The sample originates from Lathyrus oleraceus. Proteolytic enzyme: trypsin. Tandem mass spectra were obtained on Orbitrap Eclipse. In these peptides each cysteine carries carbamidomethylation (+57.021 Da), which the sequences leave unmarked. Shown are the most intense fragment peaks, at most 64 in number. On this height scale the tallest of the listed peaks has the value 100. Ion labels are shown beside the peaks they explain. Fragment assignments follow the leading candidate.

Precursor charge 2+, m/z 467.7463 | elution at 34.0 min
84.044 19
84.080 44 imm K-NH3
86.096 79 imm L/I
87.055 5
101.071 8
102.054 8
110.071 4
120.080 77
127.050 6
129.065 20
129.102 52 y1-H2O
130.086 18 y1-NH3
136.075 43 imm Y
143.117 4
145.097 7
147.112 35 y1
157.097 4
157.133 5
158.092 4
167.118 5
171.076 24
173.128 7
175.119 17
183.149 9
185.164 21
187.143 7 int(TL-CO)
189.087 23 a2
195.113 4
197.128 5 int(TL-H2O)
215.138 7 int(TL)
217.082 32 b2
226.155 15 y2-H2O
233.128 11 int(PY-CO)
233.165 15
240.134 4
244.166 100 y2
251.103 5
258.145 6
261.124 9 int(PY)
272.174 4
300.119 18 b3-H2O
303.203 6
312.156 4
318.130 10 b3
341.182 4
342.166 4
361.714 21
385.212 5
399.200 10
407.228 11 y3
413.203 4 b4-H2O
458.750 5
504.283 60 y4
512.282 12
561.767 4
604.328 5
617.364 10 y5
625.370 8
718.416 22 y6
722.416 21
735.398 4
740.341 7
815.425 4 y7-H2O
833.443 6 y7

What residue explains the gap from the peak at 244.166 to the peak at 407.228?
That is a gap of 163.062, so it matches tyrosine (Y) (residue mass 163.063).

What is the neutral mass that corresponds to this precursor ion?
Mass (neutral) 933.478 Da, computed as (m/z − 1.00728) × 2.

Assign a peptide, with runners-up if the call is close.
{"TDTLPYPK": 0.99}

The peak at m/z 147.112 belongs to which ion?
What appears at m/z 147.112 is y1, namely the last residue (K), charge 1+.

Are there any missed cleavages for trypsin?
There are none.

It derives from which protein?
UDP-sulfoquinovose synthase (KIW84_032577, A0A9D5AYW1, Pisum sativum), residues 253 to 260.

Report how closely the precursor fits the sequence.
From the calculated m/z, 467.7477, an error of -2.9 ppm follows.